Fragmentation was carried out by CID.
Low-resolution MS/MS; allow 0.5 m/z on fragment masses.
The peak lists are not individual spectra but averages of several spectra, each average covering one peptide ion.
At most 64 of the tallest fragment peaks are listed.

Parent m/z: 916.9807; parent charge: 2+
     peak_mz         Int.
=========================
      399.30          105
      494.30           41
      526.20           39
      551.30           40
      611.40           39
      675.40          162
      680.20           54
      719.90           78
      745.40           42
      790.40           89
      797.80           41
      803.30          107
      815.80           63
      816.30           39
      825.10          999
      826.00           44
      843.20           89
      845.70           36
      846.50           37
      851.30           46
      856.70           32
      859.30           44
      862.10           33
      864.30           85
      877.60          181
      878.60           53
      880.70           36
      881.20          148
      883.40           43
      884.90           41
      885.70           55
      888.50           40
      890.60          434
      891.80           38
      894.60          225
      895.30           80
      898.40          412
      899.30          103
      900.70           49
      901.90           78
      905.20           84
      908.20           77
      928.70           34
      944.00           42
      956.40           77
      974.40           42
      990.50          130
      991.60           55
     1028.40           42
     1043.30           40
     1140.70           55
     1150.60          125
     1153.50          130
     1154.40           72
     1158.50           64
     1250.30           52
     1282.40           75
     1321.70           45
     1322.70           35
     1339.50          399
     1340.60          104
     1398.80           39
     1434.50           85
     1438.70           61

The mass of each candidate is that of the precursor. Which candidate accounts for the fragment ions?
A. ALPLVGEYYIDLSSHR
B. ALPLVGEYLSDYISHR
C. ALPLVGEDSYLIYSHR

Choice B (ALPLVGEYLSDYISHR).

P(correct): 99%
Peak labels: 825.10 is y(14) 2+, 1339.50 is y(11), 877.60 is y(7), 675.40 is y(5), 1153.50 is y(9), 990.50 is y(8), 399.30 is y(3), 1340.60 is y(11) isotope, 790.40 is y(6), 843.20 is b(8), 1434.50 is b(13), 719.90 is y(12) 2+, 956.40 is b(9), 1154.40 is y(9) isotope, 1158.50 is b(11), 1438.70 is y(12), 1140.70 is b(11)-H2O, 991.60 is y(8) isotope, 680.20 is b(7), 878.60 is y(7) isotope, 859.30 is y(7)-H2O, 551.30 is b(6)